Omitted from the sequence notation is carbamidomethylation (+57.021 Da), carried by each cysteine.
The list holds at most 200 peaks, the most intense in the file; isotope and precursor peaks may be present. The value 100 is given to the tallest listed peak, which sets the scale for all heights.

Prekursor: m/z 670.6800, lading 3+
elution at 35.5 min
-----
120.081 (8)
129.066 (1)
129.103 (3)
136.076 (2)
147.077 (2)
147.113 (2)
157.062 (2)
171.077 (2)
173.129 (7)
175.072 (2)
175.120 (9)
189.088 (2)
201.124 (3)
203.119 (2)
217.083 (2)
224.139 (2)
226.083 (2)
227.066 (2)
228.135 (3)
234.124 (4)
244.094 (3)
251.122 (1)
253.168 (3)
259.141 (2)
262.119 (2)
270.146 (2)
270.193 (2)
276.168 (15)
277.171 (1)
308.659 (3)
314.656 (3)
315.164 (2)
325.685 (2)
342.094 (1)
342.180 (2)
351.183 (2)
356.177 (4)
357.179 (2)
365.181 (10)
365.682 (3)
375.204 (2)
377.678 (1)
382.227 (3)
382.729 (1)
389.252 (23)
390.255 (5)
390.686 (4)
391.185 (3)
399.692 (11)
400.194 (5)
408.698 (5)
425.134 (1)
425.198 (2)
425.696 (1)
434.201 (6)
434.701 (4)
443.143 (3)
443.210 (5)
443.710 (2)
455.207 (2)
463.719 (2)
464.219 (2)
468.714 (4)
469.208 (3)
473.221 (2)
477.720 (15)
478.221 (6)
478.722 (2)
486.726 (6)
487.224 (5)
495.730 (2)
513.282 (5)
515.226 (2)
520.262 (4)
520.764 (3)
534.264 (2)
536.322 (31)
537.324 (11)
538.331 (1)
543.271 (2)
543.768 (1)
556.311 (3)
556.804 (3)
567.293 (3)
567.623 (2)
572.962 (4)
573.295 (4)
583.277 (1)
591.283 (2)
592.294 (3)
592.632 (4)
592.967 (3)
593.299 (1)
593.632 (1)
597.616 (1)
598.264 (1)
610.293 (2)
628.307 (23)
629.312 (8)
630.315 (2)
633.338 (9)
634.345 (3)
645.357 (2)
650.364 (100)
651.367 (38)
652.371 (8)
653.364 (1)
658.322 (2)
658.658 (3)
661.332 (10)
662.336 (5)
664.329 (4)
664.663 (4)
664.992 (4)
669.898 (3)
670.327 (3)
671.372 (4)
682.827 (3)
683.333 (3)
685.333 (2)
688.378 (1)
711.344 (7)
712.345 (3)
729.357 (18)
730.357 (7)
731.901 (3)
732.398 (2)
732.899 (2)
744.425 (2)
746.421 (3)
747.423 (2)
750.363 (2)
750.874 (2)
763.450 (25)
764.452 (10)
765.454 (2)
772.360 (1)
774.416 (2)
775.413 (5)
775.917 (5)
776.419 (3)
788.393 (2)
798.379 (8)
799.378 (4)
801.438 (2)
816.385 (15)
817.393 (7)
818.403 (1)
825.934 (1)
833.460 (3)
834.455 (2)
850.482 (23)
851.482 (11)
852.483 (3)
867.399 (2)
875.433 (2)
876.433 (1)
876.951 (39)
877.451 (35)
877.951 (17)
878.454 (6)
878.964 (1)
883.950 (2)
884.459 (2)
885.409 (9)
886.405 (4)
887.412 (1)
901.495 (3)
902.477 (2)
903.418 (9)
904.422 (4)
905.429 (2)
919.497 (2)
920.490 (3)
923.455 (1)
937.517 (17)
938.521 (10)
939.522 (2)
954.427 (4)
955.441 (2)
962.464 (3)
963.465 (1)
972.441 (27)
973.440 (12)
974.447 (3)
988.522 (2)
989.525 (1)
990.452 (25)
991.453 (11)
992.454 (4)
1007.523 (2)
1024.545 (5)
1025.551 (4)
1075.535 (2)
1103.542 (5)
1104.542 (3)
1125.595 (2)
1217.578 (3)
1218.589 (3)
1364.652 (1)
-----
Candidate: EKIRQDDTSSSINFLTR
Confidence: 99%
Modified residues: none; Calculated monoisotopic mass: 2009.0178 Da; Protein: DNA polymerase beta (POLB, P06746); Location: 86-102; Species: Homo sapiens
Explained peaks:
175.12 → y1
276.17 → y2
389.25 → y3
536.32 → y4
650.36 → y5
325.69 → y5^2+
763.45 → y6
382.23 → y6^2+
850.48 → y7
937.52 → y8
1024.55 → y9
1125.60 → y10
876.95 → y15^2+
259.14 → y2-NH3
633.34 → y5-NH3
746.42 → y6-NH3
833.46 → y7-NH3
919.50 → y8-H2O
920.49 → y8-NH3
1007.52 → y9-NH3
729.36 → b13-NH3^2+
147.08 → int SS-CO
157.06 → int SS-H2O
171.08 → int TS-H2O
173.13 → int SI-CO
175.07 → int SS
189.09 → int TS
201.12 → int SI
217.08 → int DT
228.14 → int IN
234.12 → int NF-CO
244.09 → int QD
262.12 → int NF
270.19 → int IR
375.20 → int INF
400.19 → int RQD
513.28 → int IRQD
515.23 → int RQDD
120.08 → imm F
277.17 → y2 isotope
382.73 → y6^2+ isotope
390.26 → y3 isotope
537.32 → y4 isotope
538.33 → y4 2nd isotope
634.35 → y5-NH3 isotope
651.37 → y5 isotope
652.37 → y5 2nd isotope
747.42 → y6-NH3 isotope
764.45 → y6 isotope
765.45 → y6 2nd isotope
851.48 → y7 isotope
852.48 → y7 2nd isotope
877.45 → y15^2+ isotope
877.95 → y15^2+ 2nd isotope
878.45 → y15^2+ 3rd isotope
938.52 → y8 isotope
939.52 → y8 2nd isotope
1025.55 → y9 isotope

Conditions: The biological material was derived from Homo sapiens. Fragmentation by HCD.